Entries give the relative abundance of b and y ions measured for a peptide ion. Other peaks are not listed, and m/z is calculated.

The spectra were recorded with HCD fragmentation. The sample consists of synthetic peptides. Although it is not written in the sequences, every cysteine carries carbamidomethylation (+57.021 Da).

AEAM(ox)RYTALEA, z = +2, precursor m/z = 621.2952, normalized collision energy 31
201.09 100 b2
219.10 15 y2
272.12 3 b3
332.18 5 y3
369.67 1 b6++
403.22 3 y4
412.22 4 y7++
419.16 1 b4
420.19 13 b7++
455.71 19 b8++
512.25 7 b9++
575.26 4 b5
576.77 3 b10++
738.32 4 b6
823.43 9 y7
839.37 17 b7
910.41 62 b8
970.47 2 y8
1023.49 49 b9
1041.50 7 y9
1152.54 2 b10

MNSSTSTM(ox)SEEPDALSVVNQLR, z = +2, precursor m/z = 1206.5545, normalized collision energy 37
175.12 16 y1
246.09 14 b2
288.20 6 y2
333.12 8 b3
416.26 7 y3
420.15 4 b4
530.30 20 y4
629.37 21 y5
728.44 9 y6
815.47 30 y7
928.56 15 y8
999.59 47 y9
1114.62 9 y10
1211.67 100 y11
1340.72 21 y12
1469.76 11 y13
1556.79 18 y14

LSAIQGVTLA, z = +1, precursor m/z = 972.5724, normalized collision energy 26
272.16 46 b3
385.24 61 b4
513.30 49 b5
570.32 75 b6
588.34 33 y6
669.39 100 b7
770.44 56 b8
883.52 51 b9

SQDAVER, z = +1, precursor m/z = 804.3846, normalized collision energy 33
175.12 56 y1
216.10 13 b2
304.16 8 y2
331.12 30 b3
402.16 37 b4
403.23 5 y3
474.27 100 y4
501.23 11 b5
589.29 8 y5

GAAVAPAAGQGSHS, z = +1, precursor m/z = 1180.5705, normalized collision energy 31
200.10 4 b3
243.11 10 y2
330.14 6 y3
370.21 7 b5
387.16 12 y4
515.22 6 y5
572.24 39 y6
643.28 27 y7
666.36 5 b9
714.32 8 y8
811.37 100 y9
882.41 37 y10
981.47 9 y11
1052.51 7 y12
1075.53 17 b13

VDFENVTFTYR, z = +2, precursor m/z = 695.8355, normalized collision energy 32
175.12 13 y1
215.10 32 b2
338.18 10 y2
362.17 13 b3
439.23 18 y3
491.21 6 b4
586.30 28 y4
605.26 7 b5
687.35 100 y5
704.33 3 b6
786.41 28 y6
900.46 54 y7
1029.50 28 y8
1176.57 16 y9
1291.60 12 y10

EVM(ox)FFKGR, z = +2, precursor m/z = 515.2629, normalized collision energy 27
175.12 6 y1
229.12 22 b2
232.14 30 y2
327.69 6 y5++
360.24 32 y3
376.15 21 b3
401.21 100 y6++
450.74 38 y7++
507.30 52 y4
523.22 4 b4
654.37 74 y5
670.29 2 b5
801.41 49 y6
855.41 1 b7

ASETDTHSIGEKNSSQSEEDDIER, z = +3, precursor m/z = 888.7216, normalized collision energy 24
159.08 17 b2
175.12 22 y1
288.12 11 b3
304.16 11 y2
389.17 11 b4
417.25 39 y3
504.19 22 b5
532.27 39 y4
605.24 11 b6
628.79 11 b12++
647.30 22 y5
685.81 39 b13++
704.79 11 y12++
729.33 33 b14++
742.30 39 b7
768.84 39 y13++
772.84 22 b15++
776.34 28 y6
829.33 28 b8
833.36 11 y14++
836.87 39 b16++
861.87 100 y15++
880.39 28 b17++
905.38 39 y7
918.42 50 y16++
942.42 44 b9
944.91 22 b18++
961.93 83 y17++
992.42 89 y8
999.44 11 b10
1009.43 11 b19++
1030.46 50 y18++
1066.95 33 b20++
1080.99 39 y19++
1120.48 33 y9
1124.46 50 b21++
1128.48 44 b11
1138.50 28 y20++
1181.00 11 b22++
1189.02 39 y21++
1207.51 33 y10
1245.52 22 b23++
1253.54 17 y22++
1256.58 11 b12
1294.54 22 y11
1408.58 22 y12

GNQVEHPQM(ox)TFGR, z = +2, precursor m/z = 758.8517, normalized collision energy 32
172.07 12 b2
175.12 9 y1
232.14 8 y2
300.13 66 b3
379.21 9 y3
399.20 20 b4
426.71 11 y7++
480.26 8 y4
495.23 23 y8++
528.24 11 b5
559.76 6 y9++
609.29 9 y10++
627.29 3 y5
665.30 58 b6
673.32 8 y11++
730.34 2 y12++
755.35 3 y6
852.40 100 y7
890.41 8 b8
989.46 38 y8
1037.45 2 b9
1118.50 30 y9
1217.57 11 y10